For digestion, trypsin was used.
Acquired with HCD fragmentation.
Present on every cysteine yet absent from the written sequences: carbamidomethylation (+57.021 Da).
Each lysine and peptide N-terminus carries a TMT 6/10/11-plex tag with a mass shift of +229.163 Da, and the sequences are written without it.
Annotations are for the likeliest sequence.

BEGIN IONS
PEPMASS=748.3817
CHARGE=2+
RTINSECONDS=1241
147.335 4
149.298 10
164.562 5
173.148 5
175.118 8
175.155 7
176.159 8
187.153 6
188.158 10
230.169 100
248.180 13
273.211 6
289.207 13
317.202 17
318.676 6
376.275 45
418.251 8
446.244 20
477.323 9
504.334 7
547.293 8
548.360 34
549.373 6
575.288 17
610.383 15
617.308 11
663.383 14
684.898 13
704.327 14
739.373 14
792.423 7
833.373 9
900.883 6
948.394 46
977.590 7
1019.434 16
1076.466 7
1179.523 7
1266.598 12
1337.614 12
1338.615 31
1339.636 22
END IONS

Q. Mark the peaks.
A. 376.275 -> y1 +K, 477.323 -> y2 +T, 548.360 -> y3 +A, 663.383 -> y4 +D, 792.423 -> y5 +E, 317.202 -> b1 +S, 446.244 -> b2 +E, 575.288 -> b3 +E, 704.327 -> b4 +E, 833.373 -> b5 +E, 948.394 -> b6 +D, 1019.434 -> b7 +A, 289.207 -> a1, 418.251 -> a2, 547.293 -> a3, 739.373 -> precursor-H2O++, 230.169 -> whole tag

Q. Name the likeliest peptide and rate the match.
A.
#1 SEEEEDATK [0.99]

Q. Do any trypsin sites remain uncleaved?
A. No, none.

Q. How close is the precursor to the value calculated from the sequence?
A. Taking 748.3800 as the calculated m/z, the error equals +2.2 ppm.